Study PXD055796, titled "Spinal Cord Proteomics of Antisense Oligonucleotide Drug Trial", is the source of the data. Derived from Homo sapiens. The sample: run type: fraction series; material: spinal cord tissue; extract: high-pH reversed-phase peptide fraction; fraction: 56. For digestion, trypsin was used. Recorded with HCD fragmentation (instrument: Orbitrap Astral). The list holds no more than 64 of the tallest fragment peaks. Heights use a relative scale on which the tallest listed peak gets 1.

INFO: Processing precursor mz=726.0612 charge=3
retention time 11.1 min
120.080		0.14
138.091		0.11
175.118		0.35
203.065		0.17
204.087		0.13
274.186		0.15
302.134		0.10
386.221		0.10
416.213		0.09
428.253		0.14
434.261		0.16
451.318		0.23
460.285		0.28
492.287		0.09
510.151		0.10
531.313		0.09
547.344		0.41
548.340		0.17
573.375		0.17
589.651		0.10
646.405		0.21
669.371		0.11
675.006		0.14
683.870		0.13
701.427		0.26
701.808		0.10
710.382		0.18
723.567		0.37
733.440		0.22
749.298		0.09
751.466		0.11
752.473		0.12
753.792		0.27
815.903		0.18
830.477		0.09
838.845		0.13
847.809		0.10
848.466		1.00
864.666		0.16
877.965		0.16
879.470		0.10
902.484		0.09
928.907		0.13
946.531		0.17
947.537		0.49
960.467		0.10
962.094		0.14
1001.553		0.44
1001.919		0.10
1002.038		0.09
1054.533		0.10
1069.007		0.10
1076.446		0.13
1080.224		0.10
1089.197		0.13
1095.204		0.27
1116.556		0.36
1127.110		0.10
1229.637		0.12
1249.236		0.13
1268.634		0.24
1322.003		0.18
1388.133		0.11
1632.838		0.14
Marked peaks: y1 = 175.118, y2 = 274.186, y4 = 460.285, y5 = 573.375, y6 = 701.427, y7 = 830.477, y9 = 1001.553, y10 = 1116.556, y11 = 1229.637, b1 = 434.261, b2 = 547.344, b3 = 646.405, b4 = 733.440, b5 = 848.466, b6 = 947.537, internal SD = 203.065, internal VSD = 302.134
Leading candidate: [+304.2071]-EIVSDVIDGNEQLSVVR
Confidence: 0.99
Other possibilities: -
Cleavages seen: 14 of 16
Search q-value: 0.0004
From protein: Echinoderm microtubule-associated protein-like 3 (EML3, Q32P44)
Protein's organism: Homo sapiens
Order taken from the database: G9-N10, S14-V15